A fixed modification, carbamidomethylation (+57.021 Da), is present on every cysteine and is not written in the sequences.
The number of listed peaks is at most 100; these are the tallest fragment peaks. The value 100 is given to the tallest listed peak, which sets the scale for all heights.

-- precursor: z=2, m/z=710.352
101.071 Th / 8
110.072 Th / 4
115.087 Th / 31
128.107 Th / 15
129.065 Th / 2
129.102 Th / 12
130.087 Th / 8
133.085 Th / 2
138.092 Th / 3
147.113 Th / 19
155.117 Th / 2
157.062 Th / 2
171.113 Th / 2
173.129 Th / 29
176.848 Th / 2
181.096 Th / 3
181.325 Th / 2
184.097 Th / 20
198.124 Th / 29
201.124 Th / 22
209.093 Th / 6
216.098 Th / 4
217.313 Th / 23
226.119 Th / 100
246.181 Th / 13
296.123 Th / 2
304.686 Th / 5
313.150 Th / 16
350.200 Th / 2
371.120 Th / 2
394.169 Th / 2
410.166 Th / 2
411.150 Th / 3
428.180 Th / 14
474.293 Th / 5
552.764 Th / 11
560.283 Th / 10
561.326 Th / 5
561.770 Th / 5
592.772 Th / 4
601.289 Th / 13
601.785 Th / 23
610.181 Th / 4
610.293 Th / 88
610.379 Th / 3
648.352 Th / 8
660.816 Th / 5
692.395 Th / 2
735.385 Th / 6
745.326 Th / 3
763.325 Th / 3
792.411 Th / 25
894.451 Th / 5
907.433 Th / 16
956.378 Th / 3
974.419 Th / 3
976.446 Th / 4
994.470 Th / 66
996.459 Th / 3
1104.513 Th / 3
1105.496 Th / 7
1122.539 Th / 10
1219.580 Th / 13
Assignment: VTPQSDGSSSK(+100.02)VK (prob. 99%)
Explained intensity: 76%
Backbone bonds with an ion: 12 of 12
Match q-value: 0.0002
Protein's organism: Mus musculus
Order taken from the database: none
Identified fragments:
147.113 → y1
246.181 → y2
474.293 → y3
561.326 → y4
648.352 → y5
735.385 → y6
792.411 → y7
907.433 → y8
994.470 → y9
1122.539 → y10
561.770 → y10++
1219.580 → y11
610.293 → y11++
660.816 → y12++
201.124 → b2
129.102 → y1-H2O
130.087 → y1-NH3
1104.513 → y10-H2O
1105.496 → y10-NH3
552.764 → y10-H2O++
601.289 → y11-H2O++
601.785 → y11-NH3++
173.129 → a2
198.124 → int PQ-CO
216.098 → int QS
226.119 → int PQ
313.150 → int PQS
428.180 → int PQSD
101.071 → immonium Q

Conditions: This sample is of Mus musculus origin. Experimental condition: strain: C57BL/6; material: brain tissue; treatment: sham (saline injection); time: 3 days after surgery; extract: succinyllysine-enriched peptides. Protein cleavage by trypsin. Fragmentation was carried out by HCD, with Q Exactive HF as the instrument.